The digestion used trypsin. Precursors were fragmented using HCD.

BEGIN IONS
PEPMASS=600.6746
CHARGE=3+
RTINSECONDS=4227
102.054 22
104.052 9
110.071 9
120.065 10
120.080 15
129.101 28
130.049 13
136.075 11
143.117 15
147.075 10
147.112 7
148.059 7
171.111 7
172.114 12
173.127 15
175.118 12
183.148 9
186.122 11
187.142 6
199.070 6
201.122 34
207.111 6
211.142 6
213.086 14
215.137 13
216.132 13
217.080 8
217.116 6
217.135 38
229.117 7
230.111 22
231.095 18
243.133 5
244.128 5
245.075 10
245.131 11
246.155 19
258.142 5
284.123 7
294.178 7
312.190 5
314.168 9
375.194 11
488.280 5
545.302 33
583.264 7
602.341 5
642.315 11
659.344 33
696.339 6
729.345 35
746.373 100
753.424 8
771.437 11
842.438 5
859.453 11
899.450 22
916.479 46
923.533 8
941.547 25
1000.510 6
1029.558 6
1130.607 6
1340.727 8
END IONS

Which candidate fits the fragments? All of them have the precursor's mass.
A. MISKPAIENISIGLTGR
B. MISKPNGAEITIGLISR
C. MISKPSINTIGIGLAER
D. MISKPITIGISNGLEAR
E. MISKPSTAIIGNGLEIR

MISKPITIGISNGLEAR, choice D. Matched b and y fragment ions: 3 for A, 3 for B, 6 for C, 15 for D and 4 for E.

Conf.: firm, 99%
Fragment annotation: 175.118 [y1]; 246.155 [y2]; 375.194 [y3]; 488.280 [y4]; 545.302 [y5]; 659.344 [y6]; 746.373 [y7]; 859.453 [y8]; 916.479 [y9]; 1029.558 [y10]; 1130.607 [y11]; 1340.727 [y13]; 245.131 [b2]; 771.437 [b7]; 941.547 [b9]; 642.315 [y6-NH3]; 729.345 [y7-NH3]; 842.438 [y8-NH3]; 899.450 [y9-NH3]; 753.424 [b7-H2O]; 923.533 [b9-H2O]; 217.135 [a2]; 143.117 [int IG-CO]; 171.111 [int IG]; 173.127 [int IS-CO]; 183.148 [int PI-CO]; 187.142 [int IT-CO]; 201.122 [int IS]; 211.142 [int PI]; 215.137 [int IT]; 216.132 [int SK]; 243.133 [int LE]; 258.142 [int GIS]; 294.178 [int PIT-H2O]; 312.190 [int PIT]; 314.168 [int LEA]; 102.054 [Imm-E]; 104.052 [Imm-M]